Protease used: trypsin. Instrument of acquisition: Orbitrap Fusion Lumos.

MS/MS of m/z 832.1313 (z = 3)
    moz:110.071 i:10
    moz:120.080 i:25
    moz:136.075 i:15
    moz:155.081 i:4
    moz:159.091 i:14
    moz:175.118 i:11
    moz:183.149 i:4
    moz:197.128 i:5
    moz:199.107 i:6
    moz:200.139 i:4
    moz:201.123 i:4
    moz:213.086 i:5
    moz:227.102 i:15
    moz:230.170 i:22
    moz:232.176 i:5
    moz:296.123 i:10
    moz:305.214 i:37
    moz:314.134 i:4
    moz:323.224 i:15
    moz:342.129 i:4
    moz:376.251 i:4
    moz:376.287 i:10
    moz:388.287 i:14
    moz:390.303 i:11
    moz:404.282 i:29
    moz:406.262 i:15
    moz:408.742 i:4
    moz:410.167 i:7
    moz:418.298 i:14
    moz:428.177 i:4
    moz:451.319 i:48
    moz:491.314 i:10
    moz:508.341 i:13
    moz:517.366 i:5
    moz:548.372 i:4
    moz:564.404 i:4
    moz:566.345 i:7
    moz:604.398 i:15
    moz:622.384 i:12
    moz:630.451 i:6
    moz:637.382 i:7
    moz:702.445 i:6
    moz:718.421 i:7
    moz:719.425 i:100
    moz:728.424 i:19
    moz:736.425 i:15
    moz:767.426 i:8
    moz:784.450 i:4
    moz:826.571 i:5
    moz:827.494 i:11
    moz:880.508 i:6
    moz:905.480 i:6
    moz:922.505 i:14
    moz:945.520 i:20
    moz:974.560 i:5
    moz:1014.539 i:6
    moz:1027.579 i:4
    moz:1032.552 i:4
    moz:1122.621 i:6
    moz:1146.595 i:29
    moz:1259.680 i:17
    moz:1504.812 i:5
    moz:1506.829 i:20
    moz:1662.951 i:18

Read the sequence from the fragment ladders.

The 3+ precursor ion, m/z 832.1313, has neutral mass 2493.372 Da.

y ions: C-terminus first, starting mass water plus a proton (19.018):
y1 451.319: +432.301 = K(+304.21)
y2 508.341: +57.022 = G
y3 622.384: +114.043 = N
y4 736.425: +114.041 = N
y5 922.505: +186.080 = W
y7 1122.621: +200.116 = possibly L/I + S, or T + V (order not shown)
Remainder from the last y ion to MH+: 1371.76 = a stretch of undetermined residues

b ladder (N-terminus first), start = proton (1.007):
b1 404.282: +403.275 = V with the terminal +304.21
b2 491.314: +87.032 = S
b3 604.398: +113.084 = L/I
b4 719.425: +115.027 = D
b6 945.520: +226.095 = possibly E + P (order not shown)
b7 1032.552: +87.032 = S
b8 1146.595: +114.043 = N
b9 1259.680: +113.085 = L/I

The complement of y 1122.621 lies 113.09 from b 1259.680: L/I

Sequence with mass gaps: [+304.2071]-VSLD<226.095>SNLL<200.116>WNNGK[+304.2071]. Leu and Ile weigh the same, so both are written L.

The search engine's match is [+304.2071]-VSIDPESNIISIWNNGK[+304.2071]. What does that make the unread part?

226.095: PE, 226.095 by calculation
200.116: SI, 200.116 by calculation
Calculated mass 2493.372 Da; observed 2493.372 Da.

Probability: 99%
What each peak is:
451.319,y1
508.341,y2
622.384,y3
736.425,y4
922.505,y5
1122.621,y7
404.282,b1
491.314,b2
604.398,b3
719.425,b4
945.520,b6
1032.552,b7
1146.595,b8
1259.680,b9
905.480,y5-NH3
1014.539,b7-H2O
376.287,a1
199.107,PE-CO internal
201.123,SI internal
213.086,DP internal
227.102,PE internal
296.123,PES-H2O internal
314.134,PES internal
342.129,DPE internal
428.177,PESN internal
159.091,immonium W
305.214,whole tag